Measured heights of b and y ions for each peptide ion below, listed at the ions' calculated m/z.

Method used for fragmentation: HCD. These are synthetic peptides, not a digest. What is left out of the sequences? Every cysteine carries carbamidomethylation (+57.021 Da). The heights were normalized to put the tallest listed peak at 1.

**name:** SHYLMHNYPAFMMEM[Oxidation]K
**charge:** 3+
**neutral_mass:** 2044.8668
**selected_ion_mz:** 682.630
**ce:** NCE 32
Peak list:
1277.536 [0.02] [y10] 1214.541 [0.05] [b10] 1163.493 [0.06] [y9] 1046.451 [0.12] [b8] 1000.430 [0.39] [y8] 911.395 [0.06] [y14²⁺] 903.377 [0.12] [y7] 883.388 [0.16] [b7]
832.340 [0.15] [y6] 769.345 [0.21] [b6] 746.829 [0.03] [b12²⁺] 707.801 [0.04] [y11²⁺] 685.272 [0.12] [y5] 681.308 [0.11] [b11²⁺] 632.286 [0.22] [b5] 607.774 [0.12] [b10²⁺]
582.250 [0.02] [y9²⁺] 572.256 [0.03] [b9²⁺] 554.231 [0.13] [y4] 523.729 [0.25] [b8²⁺] 500.719 [0.16] [y8²⁺] 442.198 [1.00] [b7²⁺] 423.191 [0.07] [y3] 388.162 [0.28] [b3]
385.176 [0.46] [b6²⁺] 294.148 [0.21] [y2] 251.126 [0.03] [b4²⁺] 225.098 [0.89] [b2] 147.113 [0.10] [y1]
//

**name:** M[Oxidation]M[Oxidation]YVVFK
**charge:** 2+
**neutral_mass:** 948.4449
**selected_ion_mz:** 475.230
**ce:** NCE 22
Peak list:
803.347 [0.15] [b6] 802.417 [0.25] [y6] 656.278 [0.32] [b5] 655.381 [1.00] [y5] 557.210 [0.30] [b4] 492.318 [0.35] [y4] 458.141 [0.14] [b3] 401.712 [0.14] [y6²⁺]
393.250 [0.55] [y3] 295.078 [0.39] [b2] 294.181 [0.89] [y2] 147.113 [0.55] [y1]
//

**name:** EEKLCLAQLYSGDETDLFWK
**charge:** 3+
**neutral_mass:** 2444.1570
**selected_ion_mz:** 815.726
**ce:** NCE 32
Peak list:
1473.690 [0.12] [y12] 1360.606 [0.53] [y11] 1197.542 [1.00] [y10] 1110.510 [0.60] [y9] 1085.566 [0.29] [b9] 1053.489 [0.18] [y8] 972.482 [0.46] [b8] 938.462 [0.24] [y7]
844.423 [0.25] [b7] 809.419 [0.27] [y6] 773.386 [0.15] [b6] 708.372 [0.17] [y5] 660.302 [0.12] [b5] 624.818 [0.03] [b10²⁺] 593.345 [0.32] [y4] 543.287 [0.04] [b9²⁺]
500.271 [0.12] [b4] 486.745 [0.13] [b8²⁺] 480.261 [0.44] [y3] 422.715 [0.06] [b7²⁺] 405.213 [0.04] [y6²⁺] 387.197 [0.13] [b6²⁺] 333.192 [0.50] [y2] 259.092 [0.07] [b2]
147.113 [0.16] [y1]
//

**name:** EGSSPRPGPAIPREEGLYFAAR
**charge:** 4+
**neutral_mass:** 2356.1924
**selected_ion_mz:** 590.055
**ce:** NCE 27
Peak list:
872.462 [0.05] [y16²⁺] 865.945 [0.01] [b17²⁺] 823.936 [0.03] [y15²⁺] 795.425 [0.04] [y14²⁺] 746.899 [0.09] [y13²⁺] 743.391 [0.12] [y21³⁺] 724.383 [0.17] [y20³⁺] 711.380 [0.09] [y12²⁺]
704.688 [0.01] [b20³⁺] 695.373 [0.16] [y19³⁺] 666.362 [1.00] [y18³⁺] 654.838 [0.71] [y11²⁺] 634.011 [0.04] [y17³⁺] 627.325 [0.14] [y5] 581.977 [0.04] [y16³⁺] 573.799 [0.01] [b12²⁺]
530.619 [0.07] [y14³⁺] 464.262 [0.31] [y4] 436.895 [0.01] [y11³⁺] 370.708 [0.01] [y6²⁺] 317.193 [0.20] [y3] 314.166 [0.09] [y5²⁺] 274.103 [0.01] [b3] 246.156 [0.05] [y2]
232.634 [0.07] [y4²⁺] 187.071 [0.02] [b2] 175.119 [0.03] [y1]
//

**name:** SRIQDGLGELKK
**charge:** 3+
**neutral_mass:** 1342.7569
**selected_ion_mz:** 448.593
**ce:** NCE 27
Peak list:
1069.564 [0.03] [b10] 956.480 [0.04] [b9] 859.488 [0.06] [y8] 827.437 [0.04] [b8] 770.416 [0.11] [b7] 744.461 [0.08] [y7] 687.440 [0.09] [y6] 657.331 [0.96] [b6]
600.310 [0.19] [b5] 599.333 [0.01] [b11²⁺] 574.356 [1.00] [y5] 550.819 [0.01] [y10²⁺] 517.334 [0.07] [y4] 485.283 [0.10] [b4] 430.248 [0.03] [y8²⁺] 388.292 [0.12] [y3]
385.711 [0.02] [b7²⁺] 372.734 [0.09] [y7²⁺] 357.224 [0.10] [b3] 344.224 [0.06] [y6²⁺] 329.169 [0.12] [b6²⁺] 300.659 [0.05] [b5²⁺] 287.682 [0.19] [y5²⁺] 275.208 [0.09] [y2]
259.171 [0.01] [y4²⁺] 244.140 [0.07] [b2] 243.145 [0.04] [b4²⁺] 194.650 [0.01] [y3²⁺] 147.113 [0.08] [y1]
//

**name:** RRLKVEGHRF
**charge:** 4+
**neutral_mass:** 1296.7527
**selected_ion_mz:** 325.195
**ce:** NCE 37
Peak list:
744.379 [0.08] [y6] 645.310 [0.24] [y5] 554.389 [0.08] [b4] 516.268 [0.53] [y4] 488.794 [0.03] [b8²⁺] 459.246 [0.48] [y3] 426.294 [0.33] [b3] 420.264 [0.07] [b7²⁺]
391.753 [0.07] [b6²⁺] 327.232 [0.04] [b5²⁺] 326.198 [0.05] [b8³⁺] 322.187 [1.00] [y2] 277.698 [0.69] [b4²⁺] 258.638 [0.14] [y4²⁺] 230.127 [0.72] [y3²⁺] 213.650 [0.15] [b3²⁺]
166.086 [0.08] [y1] 157.108 [0.59] [b2²⁺]
//